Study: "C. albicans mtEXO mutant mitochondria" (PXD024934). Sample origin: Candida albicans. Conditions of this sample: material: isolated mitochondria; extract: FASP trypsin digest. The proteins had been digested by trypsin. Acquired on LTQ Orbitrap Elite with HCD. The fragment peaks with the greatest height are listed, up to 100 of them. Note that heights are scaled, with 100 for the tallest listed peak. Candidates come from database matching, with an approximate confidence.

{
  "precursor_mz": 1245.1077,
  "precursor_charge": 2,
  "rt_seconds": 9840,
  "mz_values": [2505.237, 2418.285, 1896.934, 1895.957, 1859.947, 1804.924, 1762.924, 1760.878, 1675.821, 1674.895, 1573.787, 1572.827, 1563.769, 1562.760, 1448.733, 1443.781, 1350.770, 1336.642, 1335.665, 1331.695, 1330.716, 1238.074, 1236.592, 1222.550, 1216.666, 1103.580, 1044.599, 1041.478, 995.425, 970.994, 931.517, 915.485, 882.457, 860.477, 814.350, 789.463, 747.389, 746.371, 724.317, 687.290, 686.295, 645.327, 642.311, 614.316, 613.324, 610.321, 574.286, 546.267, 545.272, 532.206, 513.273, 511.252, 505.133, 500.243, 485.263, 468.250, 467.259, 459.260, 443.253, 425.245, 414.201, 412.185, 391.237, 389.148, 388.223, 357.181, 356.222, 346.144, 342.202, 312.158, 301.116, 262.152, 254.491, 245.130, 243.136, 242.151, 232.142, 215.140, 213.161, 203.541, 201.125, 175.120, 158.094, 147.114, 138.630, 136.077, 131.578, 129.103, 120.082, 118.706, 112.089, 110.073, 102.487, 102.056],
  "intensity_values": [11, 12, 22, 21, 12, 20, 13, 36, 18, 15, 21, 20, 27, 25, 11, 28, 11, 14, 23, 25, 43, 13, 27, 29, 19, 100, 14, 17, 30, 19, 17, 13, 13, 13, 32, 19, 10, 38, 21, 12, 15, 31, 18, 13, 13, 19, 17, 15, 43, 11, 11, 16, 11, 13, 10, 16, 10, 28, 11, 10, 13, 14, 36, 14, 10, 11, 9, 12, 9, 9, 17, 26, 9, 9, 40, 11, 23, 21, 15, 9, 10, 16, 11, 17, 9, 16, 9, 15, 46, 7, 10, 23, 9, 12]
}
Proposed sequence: AYNAEHQLNLLNIAAEMMAESR, probability 0.99
Modified residues: none | Chemical formula: C105H169N31O35S2 | Calculated mass: 2488.1839 Da | Precursor mass error: +6.8 ppm | Explained intensity: 24% | Protein's organism: Candida albicans | Observed mass: 2488.201 Da | Residues whose order the peaks leave open: A1-E5, N12-I13, A14-E16, M18-E20
Assigned peaks:
- 102.06: imm. E
- 110.07: imm. H
- 112.09: imm. R-NH3
- 136.08: imm. Y
- 158.09: y1-NH3
- 175.12: y1
- 262.15: y2
- 532.21: b5-NH3
- 686.30: b6
- 724.32: y6
- 814.35: b7
- 970.99: y17²⁺
- 995.43: y9
- 1041.48: b9
- 1222.55: y11
- 1236.59: prec-NH3²⁺
- 1335.67: y12
- 1448.73: y13
- 1562.76: y14
- 1563.77: y14 13C
- 1896.93: b17